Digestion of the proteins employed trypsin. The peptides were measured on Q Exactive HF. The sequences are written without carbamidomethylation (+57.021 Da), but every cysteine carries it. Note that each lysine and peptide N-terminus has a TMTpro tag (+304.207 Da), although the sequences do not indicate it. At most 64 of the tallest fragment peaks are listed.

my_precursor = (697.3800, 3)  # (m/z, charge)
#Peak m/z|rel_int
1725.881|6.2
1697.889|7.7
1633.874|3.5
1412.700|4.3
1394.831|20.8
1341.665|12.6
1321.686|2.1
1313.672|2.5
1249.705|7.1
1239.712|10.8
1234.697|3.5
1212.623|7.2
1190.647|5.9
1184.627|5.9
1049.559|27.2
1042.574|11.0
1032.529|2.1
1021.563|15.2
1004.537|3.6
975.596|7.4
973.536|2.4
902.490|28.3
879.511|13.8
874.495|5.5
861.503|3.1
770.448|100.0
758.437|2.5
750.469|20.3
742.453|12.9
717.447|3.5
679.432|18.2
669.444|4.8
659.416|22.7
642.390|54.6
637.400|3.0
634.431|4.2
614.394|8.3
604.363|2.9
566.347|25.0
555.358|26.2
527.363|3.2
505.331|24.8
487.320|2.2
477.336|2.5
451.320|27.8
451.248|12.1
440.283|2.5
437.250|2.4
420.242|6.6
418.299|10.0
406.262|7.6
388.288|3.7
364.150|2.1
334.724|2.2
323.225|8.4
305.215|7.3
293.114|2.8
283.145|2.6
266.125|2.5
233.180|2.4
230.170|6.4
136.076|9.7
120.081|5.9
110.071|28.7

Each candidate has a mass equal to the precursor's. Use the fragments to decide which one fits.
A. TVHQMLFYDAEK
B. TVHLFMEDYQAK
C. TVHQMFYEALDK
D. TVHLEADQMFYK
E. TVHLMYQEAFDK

C fits best.

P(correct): 99%
Peaks accounted for:
m/z 451.320: y1
m/z 566.347: y2
m/z 679.432: y3
m/z 750.469: y4
m/z 879.511: y5
m/z 1042.574: y6
m/z 406.262: b1
m/z 505.331: b2
m/z 642.390: b3
m/z 770.448: b4
m/z 451.248: b5++
m/z 861.503: y5-H2O
m/z 487.320: b2-H2O
m/z 477.336: a2
m/z 614.394: a3
m/z 742.453: a4
m/z 266.125: int HQ
m/z 293.114: int YE
m/z 364.150: int YEA
m/z 110.071: imm H
m/z 120.081: imm F
m/z 136.076: imm Y
m/z 305.215: cleaved tag